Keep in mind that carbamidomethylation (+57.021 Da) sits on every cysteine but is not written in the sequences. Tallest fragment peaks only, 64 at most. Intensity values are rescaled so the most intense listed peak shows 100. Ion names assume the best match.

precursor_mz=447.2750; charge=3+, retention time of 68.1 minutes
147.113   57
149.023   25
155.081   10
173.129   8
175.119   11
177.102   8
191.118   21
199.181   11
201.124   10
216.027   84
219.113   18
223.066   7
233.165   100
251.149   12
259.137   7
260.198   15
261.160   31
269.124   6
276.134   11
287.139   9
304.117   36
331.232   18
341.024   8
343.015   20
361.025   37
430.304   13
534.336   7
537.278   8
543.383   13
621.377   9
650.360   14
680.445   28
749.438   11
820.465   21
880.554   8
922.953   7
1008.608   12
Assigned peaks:
- 147.113: y1 +K
- 260.198: y2 +L
- 331.232: y3 +A
- 430.304: y4 +V
- 543.383: y5 +L
- 680.445: y6 +H
- 880.554: y8 +SL
- 1008.608: y10 +GA
- 261.160: b2 +LF
- 233.165: a2
- 173.129: int SL-CO
- 191.118: int FA-CO
- 201.124: int SL
- 219.113: int FA
- 251.149: int LH
- 276.134: int FAG
Match: LFAGASLHLVALK, probability 0.99
Modified residues: none; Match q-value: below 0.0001; Source protein: Fatty acid synthase (FASN, Q71SP7); Protein positions: 1383-1395; Precursor neutral mass: 1338.803 Da

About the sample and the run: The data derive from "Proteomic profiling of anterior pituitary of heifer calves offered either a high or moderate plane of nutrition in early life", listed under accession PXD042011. organism=Bos taurus. The proteins had been digested by trypsin. MS2 spectra: HCD, acquired on Q Exactive HF.